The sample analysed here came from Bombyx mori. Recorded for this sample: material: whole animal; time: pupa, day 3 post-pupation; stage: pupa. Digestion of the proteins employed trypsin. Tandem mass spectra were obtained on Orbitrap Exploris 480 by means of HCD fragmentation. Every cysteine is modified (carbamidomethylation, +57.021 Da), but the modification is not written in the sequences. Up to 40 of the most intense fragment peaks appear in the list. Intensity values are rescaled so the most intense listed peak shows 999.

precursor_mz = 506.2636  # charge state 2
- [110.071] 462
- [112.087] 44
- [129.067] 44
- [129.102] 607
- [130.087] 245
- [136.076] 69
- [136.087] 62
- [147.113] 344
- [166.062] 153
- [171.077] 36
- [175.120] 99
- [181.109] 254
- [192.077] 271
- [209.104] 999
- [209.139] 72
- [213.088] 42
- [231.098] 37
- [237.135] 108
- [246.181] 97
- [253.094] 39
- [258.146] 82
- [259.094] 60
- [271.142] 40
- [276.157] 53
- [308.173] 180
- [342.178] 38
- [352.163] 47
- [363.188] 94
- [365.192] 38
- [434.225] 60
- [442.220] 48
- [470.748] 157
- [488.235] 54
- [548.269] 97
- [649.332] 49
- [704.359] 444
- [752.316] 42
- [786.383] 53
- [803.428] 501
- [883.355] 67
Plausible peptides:
1) AHVGVNASEK: very high
Elemental formula: C42H70N14O15; Precursor error: -1.8 ppm; Bond coverage: 9 of 9; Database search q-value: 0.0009; Precursor neutral mass: 1010.513 Da
Ion assignments: 110.071 [imm H], 129.102 [y1-H2O], 130.087 [y1-NH3], 147.113 [y1], 181.109 [a2], 209.104 [b2], 209.139 [internal HV-CO], 237.135 [internal HV], 258.146 [y2-H2O], 271.142 [internal GVN], 276.157 [y2], 308.173 [b3], 342.178 [internal GVNA], 363.188 [y3], 365.192 [b4], 434.225 [y4], 470.748 [y9++], 548.269 [y5], 704.359 [y7], 803.428 [y8]